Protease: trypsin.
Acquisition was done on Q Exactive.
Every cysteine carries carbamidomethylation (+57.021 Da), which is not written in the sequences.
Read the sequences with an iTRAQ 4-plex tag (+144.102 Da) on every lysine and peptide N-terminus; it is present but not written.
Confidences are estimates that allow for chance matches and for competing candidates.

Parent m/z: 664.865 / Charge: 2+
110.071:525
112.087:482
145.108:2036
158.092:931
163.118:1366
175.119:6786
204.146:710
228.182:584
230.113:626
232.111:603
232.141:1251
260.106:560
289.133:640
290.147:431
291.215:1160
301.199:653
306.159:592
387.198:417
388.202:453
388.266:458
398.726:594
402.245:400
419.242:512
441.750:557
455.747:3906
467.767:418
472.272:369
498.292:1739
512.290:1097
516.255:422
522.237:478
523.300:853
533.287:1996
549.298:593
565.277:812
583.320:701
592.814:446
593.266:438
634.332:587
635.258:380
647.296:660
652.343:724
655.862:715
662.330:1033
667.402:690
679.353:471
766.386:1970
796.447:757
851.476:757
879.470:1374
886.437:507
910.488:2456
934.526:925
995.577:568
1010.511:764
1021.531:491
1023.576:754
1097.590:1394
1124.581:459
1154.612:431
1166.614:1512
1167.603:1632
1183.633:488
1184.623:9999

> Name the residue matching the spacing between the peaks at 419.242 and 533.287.
The gap amounts to 114.045; the matching residue is asparagine (N) at residue mass 114.043.

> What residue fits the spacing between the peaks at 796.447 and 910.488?
With a residue mass of 114.043, asparagine (N) matches the gap of 114.041.

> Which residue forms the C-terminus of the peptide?
Arginine, R.

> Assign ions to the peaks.
175.119 is y1 +R, 306.159 is y2 +M, 419.242 is y3 +I, 533.287 is y4 +N, 662.330 is y5 +E, 934.526 is y6 +K, 467.767 is y6^2, 1097.590 is y7 +Y, 549.298 is y7^2, 232.141 is b1 +S, 667.402 is b3 +YK, 796.447 is b4 +E, 398.726 is b4^2, 910.488 is b5 +N, 455.747 is b5^2, 1023.576 is b6 +I, 512.290 is b6^2, 1154.612 is b7 +M, 158.092 is y1-NH3, 289.133 is y2-NH3, 516.255 is y4-NH3, 204.146 is a1, 995.577 is a6, 655.862 is parent-H2O^2, 402.245 is int(KE), 679.353 is int(YKEN), 112.087 is immonium R-NH3, 145.108 is tag ion

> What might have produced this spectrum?
SYKENIMR
Confidence in the match: secure
Competing matches: nothing close

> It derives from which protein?
UDP-glucuronosyltransferase 1A7 (Ugt1a7, Q6ZQM8), residues 433 to 440; it is shared, with other genes numbering 9.

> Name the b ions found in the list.
b1, b3, b4, b5, b6 and b7.

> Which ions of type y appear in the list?
y1, y2, y3, y4, y5, y6 and y7.

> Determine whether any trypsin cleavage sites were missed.
Uncut after K3; total 1.